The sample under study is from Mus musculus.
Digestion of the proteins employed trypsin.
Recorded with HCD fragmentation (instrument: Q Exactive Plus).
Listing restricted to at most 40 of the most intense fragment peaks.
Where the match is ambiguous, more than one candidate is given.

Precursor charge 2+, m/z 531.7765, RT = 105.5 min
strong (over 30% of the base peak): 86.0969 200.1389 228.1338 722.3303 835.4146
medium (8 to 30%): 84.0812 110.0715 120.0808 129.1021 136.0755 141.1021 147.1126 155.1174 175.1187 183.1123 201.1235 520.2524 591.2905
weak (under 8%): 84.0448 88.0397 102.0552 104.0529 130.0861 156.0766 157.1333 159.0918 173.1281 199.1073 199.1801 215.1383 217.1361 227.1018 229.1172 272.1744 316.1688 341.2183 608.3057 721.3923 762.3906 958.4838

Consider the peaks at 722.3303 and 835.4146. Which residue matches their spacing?
Taking the difference yields 113.0843, in agreement with leucine or isoleucine (L/I), residue mass 113.0841.

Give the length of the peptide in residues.
It has 9 residues.

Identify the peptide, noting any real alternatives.
- NIIMAVMDR (very strong, 99%)

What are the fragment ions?
immonium L/I 86.0969
immonium D 88.0397
immonium M 104.0529
y_1 175.1187
a_2 200.1389
b_2 228.1338
internal IMA 316.1688
b_3 341.2183
y_4 520.2524
y_5 591.2905
y_6 722.3303
y_7 835.4146

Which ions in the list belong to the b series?
b2 and b3.

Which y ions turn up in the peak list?
y1, y4, y5, y6 and y7.